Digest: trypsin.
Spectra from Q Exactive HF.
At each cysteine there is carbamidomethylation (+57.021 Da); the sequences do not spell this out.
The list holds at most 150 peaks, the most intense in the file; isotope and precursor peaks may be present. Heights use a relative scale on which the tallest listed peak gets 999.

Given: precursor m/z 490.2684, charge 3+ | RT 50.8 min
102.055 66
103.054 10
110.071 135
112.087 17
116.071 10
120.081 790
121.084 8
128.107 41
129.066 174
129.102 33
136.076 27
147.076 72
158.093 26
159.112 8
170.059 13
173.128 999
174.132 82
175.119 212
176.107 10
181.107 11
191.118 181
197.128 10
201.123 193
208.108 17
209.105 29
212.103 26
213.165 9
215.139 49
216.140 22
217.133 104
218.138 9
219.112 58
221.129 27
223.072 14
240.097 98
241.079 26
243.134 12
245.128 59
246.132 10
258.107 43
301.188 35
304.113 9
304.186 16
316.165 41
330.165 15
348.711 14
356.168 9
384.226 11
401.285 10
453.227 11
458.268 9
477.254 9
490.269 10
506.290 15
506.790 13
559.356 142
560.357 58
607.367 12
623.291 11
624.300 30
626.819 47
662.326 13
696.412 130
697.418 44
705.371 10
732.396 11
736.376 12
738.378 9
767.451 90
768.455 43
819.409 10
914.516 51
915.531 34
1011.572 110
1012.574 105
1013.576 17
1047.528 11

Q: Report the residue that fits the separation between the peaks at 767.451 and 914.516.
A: Delta = 147.065; match: phenylalanine (F) (residue mass 147.068).

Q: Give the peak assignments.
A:
ion	m/z
y1	175.119
y3	401.285
y5	559.356
y6	696.412
y6²⁺	348.711
y7	767.451
y7²⁺	384.226
y8	914.516
y9	1011.572
y9²⁺	506.290
b2	201.123
b3	330.165
y1-NH3	158.093
a2	173.128
precursor³⁺	490.269
AH-CO internal	181.107
FA-CO internal	191.118
TL-H2O internal	197.128
AH internal	209.105
TL internal	215.139
PF-CO internal	217.133
FA internal	219.112
EQ-H2O internal	240.097
LE internal	243.134
PF internal	245.128
EQ internal	258.107
PFA internal	316.165
PFAH internal	453.227
E immonium	102.055
H immonium	110.071
R-NH3 immonium	112.087
F immonium	120.081
F immonium M+1	121.084
a2 M+1	174.132
PF-CO internal M+1	218.138
PF internal M+1	246.132
y9²⁺ M+1	506.790
y5 M+1	560.357
y6 M+1	697.418
y7 M+1	768.455
y9 M+1	1012.574
y9 M+2	1013.576

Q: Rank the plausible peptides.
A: SLEQPFAHGTLLR
Conf.: 99%
Lower-ranked matches: none